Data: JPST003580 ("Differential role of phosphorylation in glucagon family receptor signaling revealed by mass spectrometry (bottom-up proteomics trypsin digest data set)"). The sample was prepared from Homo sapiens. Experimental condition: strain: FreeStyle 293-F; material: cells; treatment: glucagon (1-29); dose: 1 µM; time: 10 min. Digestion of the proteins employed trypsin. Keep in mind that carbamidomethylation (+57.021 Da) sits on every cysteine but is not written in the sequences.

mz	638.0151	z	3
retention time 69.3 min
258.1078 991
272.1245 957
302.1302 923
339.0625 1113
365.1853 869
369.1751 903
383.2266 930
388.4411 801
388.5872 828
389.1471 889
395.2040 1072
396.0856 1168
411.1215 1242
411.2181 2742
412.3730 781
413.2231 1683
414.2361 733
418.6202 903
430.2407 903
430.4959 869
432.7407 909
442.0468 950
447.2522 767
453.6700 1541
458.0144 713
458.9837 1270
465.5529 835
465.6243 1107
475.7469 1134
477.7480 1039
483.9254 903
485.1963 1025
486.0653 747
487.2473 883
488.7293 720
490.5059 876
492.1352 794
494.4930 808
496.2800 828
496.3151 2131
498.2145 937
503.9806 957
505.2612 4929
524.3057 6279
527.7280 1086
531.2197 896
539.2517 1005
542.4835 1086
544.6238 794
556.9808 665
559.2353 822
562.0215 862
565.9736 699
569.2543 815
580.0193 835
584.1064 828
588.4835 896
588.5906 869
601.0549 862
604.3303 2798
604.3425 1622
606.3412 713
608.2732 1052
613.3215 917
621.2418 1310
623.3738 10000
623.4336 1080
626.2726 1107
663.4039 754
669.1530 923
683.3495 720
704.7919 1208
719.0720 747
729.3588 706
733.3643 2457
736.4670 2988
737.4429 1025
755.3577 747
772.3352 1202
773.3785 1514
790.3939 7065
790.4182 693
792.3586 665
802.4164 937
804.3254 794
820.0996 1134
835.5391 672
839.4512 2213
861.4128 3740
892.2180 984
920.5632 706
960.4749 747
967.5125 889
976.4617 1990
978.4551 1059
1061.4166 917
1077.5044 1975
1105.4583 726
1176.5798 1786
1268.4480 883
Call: VLPLEALVTDAGEVTEAGK - fairly confident
PTMs: none
Molecular formula: C84H142N20O30
Error: +1.8 ppm
Matched intensity: 36%
Cleavages seen: 8 of 18
Protein: Stalled ribosome sensor GCN1 (GCN1, Q92616)
Organism: Homo sapiens
Precursor neutral mass: 1911.023 Da
Order taken from the database: V1-A6, D10-A11, T15-K19
Peak assignments:
623.3738 → b6+
790.3939 → y8+
524.3057 → int. PLEAL
505.2612 → y5+
736.4670 → b7+
604.3303 → y6+
733.3643 → y7+
976.4617 → y10+
1077.5044 → y11+
1176.5798 → y12+
773.3785 → y8-NH3+
539.2517 → y11++
258.1078 → int. AGE
487.2473 → y5-H2O+
488.7293 → y10++
835.5391 → b8+